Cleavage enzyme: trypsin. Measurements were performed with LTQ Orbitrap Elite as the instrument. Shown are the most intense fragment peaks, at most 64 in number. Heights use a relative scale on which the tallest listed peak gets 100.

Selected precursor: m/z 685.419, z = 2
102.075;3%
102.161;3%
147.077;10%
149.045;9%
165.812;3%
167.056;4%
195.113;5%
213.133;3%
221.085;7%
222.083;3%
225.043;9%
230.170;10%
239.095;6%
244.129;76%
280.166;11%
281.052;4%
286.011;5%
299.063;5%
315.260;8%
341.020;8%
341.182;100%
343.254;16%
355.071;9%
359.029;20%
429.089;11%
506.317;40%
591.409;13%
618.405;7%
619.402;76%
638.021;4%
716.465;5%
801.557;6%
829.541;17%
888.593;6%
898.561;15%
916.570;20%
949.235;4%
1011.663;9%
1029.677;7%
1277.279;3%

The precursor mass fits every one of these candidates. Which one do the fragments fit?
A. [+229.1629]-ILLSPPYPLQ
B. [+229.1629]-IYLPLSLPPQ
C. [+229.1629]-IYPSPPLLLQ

The answer is B, [+229.1629]-IYLPLSLPPQ. Count of matched b and y ions: 2 for A, 8 for B and 3 for C.

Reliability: 0.99
Interpreted peaks:
y1 +Q	147.077
y2 +P	244.129
y3 +P	341.182
b1 +[+229.1629]-I	343.254
b2 +Y	506.317
b3 +L	619.402
b5 +PL	829.541
b6 +S	916.570
b6-18	898.561
a1	315.260
a3	591.409
int PP	195.113
tag ion	230.170